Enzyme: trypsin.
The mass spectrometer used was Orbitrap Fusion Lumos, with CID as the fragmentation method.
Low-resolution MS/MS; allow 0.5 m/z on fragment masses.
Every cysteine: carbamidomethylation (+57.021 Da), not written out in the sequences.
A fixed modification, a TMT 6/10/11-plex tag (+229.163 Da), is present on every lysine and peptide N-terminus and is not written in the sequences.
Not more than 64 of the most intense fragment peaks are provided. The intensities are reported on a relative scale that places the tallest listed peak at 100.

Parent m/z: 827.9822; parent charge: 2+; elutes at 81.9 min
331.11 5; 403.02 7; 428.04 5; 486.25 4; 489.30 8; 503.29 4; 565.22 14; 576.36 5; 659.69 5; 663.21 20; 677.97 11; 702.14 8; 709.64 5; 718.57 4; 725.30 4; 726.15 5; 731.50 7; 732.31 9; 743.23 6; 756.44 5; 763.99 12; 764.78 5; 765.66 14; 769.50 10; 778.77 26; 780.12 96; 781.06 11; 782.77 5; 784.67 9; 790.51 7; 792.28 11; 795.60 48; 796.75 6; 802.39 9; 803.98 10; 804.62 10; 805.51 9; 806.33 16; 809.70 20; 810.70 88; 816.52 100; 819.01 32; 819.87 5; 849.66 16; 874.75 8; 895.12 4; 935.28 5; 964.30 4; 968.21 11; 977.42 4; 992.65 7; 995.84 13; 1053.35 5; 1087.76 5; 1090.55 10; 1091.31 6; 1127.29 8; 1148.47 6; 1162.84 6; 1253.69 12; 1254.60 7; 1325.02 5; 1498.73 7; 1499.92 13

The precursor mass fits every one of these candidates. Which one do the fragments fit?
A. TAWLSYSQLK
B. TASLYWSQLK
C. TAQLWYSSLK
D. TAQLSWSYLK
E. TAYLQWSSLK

E = TAYLQWSSLK.

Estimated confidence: 0.99
Assignments:
ion	m/z
precursor-18(2+)	819.01
y4	663.21
b5	806.33
y5	849.66
b3	565.22
y8	1253.69
y7	1090.55
y2	489.30
y8 13C	1254.60
b6	992.65
b8-18	1148.47
b1	331.11
y3	576.36
y6	977.42